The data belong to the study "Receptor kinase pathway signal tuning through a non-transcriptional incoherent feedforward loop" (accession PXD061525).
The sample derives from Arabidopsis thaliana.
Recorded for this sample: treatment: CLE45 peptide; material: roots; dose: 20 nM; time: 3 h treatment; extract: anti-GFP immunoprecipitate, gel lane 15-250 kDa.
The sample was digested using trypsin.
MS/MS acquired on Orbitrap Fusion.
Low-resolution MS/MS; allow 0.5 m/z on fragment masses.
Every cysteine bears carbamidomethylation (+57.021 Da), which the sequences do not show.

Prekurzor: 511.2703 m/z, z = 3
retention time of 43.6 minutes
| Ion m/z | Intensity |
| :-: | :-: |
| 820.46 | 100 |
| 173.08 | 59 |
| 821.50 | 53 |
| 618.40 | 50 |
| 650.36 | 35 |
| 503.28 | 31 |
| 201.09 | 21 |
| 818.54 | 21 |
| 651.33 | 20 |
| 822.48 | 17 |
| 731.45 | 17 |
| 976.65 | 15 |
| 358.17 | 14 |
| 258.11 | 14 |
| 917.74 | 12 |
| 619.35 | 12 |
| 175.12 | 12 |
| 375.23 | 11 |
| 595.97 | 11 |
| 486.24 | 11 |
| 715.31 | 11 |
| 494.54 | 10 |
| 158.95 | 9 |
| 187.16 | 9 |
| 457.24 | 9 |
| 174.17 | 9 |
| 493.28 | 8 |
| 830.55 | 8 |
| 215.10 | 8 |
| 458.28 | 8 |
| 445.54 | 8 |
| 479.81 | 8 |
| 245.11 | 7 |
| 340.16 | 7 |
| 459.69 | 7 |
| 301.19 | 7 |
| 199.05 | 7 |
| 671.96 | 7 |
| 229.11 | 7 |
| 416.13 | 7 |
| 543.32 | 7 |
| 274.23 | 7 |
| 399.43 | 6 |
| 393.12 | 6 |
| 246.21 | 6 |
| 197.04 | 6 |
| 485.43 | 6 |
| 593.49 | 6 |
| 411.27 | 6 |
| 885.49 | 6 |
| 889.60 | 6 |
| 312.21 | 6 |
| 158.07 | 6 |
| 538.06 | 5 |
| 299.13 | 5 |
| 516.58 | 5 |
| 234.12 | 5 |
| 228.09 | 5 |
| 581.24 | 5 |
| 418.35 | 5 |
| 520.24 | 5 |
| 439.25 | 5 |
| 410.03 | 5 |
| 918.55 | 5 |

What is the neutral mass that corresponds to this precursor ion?
First m/z − 1.00728, then × 3: 1530.789 Da.

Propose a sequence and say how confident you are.
EDLVVSASLDQTVR [99%]

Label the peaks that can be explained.
- y1, 175.12
- y2, 274.23
- y3, 375.23
- y4, 503.28
- y5, 618.40
- y6, 731.45
- y7, 818.54
- y8, 889.60
- y9, 976.65
- b2, 245.11
- b4, 457.24
- y1-NH3, 158.07
- y4-NH3, 486.24
- b3-H2O, 340.16
- b4-H2O, 439.25
- y5 isotope, 619.35